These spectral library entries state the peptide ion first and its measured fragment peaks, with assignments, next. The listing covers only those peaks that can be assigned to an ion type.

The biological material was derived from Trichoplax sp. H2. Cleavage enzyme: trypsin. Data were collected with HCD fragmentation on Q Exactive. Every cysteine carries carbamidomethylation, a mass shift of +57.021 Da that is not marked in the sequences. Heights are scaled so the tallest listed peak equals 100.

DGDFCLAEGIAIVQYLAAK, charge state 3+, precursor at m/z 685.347
147.112 15.0 y1; 157.133 40.8 internal LA-CO; 173.055 8.1 b2; 185.128 32.5 internal LA;
218.149 36.1 y2; 228.134 17.1 internal VQ; 242.149 9.1 internal GIA; 274.119 10.0 internal CL;
277.154 7.5 internal YL; 288.082 32.1 b3; 289.187 75.5 y3; 292.128 9.6 internal QY;
308.107 10.3 internal FC; 345.158 9.7 internal CLA; 348.191 11.2 internal YLA; 371.190 8.2 internal LAEG;
391.197 13.6 internal VQY; 396.732 11.5 y7²⁺; 402.270 14.2 y4; 565.335 55.4 y5;
595.176 8.0 b5; 693.391 56.5 y6; 708.270 11.0 b6; 792.462 100.0 y7;
905.542 48.8 y8; 937.364 7.8 a9; 947.352 9.9 b9-H2O; 965.361 39.8 b9;
976.582 59.2 y9; 1149.474 13.4 b11
Probability: 99%

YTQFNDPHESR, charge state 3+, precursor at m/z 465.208
70.066 39.4 immonium P; 74.061 18.4 immonium T; 84.045 20.2 immonium E-H2O; 87.056 15.9 immonium N;
101.071 22.6 immonium Q; 102.055 3.7 immonium E; 110.072 20.0 immonium H; 120.081 23.6 immonium F;
136.076 100.0 immonium Y; 175.119 11.0 y1; 230.078 4.5 internal ND; 230.112 4.1 internal TQ;
235.118 11.2 internal PH; 237.124 20.9 a2; 247.108 3.1 b2-H2O; 262.151 13.5 y2;
264.629 29.7 y4²⁺; 265.121 1.9 b2; 313.156 37.9 y5²⁺; 375.167 2.1 b3-H2O;
391.193 15.2 y3; 427.690 2.6 y7²⁺; 528.251 11.3 y4; 556.740 3.2 y9-NH3²⁺;
625.304 16.2 y5
Probability: 99%